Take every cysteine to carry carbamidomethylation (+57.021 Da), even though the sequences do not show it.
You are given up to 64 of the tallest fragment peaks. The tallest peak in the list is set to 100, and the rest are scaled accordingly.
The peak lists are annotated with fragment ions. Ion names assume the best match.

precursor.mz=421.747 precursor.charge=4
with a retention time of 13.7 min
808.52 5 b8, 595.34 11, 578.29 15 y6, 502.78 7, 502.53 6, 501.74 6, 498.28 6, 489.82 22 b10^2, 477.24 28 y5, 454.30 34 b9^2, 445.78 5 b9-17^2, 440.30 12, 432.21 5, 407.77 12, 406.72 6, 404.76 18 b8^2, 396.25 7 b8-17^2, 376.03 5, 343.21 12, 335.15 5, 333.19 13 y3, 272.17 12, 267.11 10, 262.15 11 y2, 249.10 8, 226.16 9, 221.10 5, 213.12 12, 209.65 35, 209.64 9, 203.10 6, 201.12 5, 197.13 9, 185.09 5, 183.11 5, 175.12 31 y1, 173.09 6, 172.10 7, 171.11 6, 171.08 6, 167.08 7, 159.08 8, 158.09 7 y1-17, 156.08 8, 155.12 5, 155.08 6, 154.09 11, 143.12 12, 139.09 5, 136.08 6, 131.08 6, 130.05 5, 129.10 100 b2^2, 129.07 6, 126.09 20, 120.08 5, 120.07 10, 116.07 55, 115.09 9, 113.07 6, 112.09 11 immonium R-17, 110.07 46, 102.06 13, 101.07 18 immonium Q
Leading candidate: KKGRAPVAVAQTGSASR
Conf.: very high, 99%
Modifications: none | Monoisotopic mass: 1682.9540 Da | Bonds covered: 9 of 16 | Measured neutral mass: 1682.959 Da | Order not fixed by the main ion series: G3-A8, G13-S14

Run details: The sample was obtained from Macrostomum lignano. Sample details: strain: DV1; material: tail tissue; extract: deglycosylated. Proteolytic enzyme: Lys-N. Fragmentation: HCD; instrument: Q Exactive.